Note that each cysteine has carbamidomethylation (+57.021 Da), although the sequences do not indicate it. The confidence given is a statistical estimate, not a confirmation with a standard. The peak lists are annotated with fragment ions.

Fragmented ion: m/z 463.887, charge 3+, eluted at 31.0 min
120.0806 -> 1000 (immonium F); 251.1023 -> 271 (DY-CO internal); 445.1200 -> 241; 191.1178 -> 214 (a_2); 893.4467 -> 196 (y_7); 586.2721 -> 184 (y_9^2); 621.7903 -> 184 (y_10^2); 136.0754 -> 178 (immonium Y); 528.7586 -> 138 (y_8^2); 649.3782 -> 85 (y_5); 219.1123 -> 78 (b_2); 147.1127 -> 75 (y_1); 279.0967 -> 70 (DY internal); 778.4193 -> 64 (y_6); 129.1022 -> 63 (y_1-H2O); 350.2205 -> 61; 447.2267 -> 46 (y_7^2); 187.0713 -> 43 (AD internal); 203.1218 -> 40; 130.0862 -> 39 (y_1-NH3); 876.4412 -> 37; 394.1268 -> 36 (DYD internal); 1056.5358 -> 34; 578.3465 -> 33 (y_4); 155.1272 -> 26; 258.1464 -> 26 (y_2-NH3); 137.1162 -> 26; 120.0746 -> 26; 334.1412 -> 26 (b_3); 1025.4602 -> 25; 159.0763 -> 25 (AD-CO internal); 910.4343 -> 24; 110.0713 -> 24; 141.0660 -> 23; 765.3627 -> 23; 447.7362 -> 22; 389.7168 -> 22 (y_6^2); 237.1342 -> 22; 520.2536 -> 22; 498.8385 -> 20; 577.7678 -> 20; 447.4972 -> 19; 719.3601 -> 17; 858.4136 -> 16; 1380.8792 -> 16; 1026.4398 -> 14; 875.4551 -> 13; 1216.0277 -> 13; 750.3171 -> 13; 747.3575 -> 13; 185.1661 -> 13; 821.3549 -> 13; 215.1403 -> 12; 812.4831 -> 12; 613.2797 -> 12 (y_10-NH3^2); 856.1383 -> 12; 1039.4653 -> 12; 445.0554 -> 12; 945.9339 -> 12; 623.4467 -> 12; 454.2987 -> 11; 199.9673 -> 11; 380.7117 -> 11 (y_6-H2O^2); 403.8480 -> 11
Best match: FADYDEARFQK
Probability correct: 99%
Modified residues: none
Chemical formula: C63H88N16O20
Monoisotopic mass: 1388.6361 Da
Backbone bonds with an ion: 8 of 10
Protein's organism: Escherichia coli
Precursor neutral mass: 1388.639 Da

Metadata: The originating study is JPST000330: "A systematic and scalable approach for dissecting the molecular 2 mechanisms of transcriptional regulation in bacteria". Sampled organism(s): Escherichia coli. The digestion used trypsin. Instrument: LTQ Orbitrap Elite; fragmentation: HCD.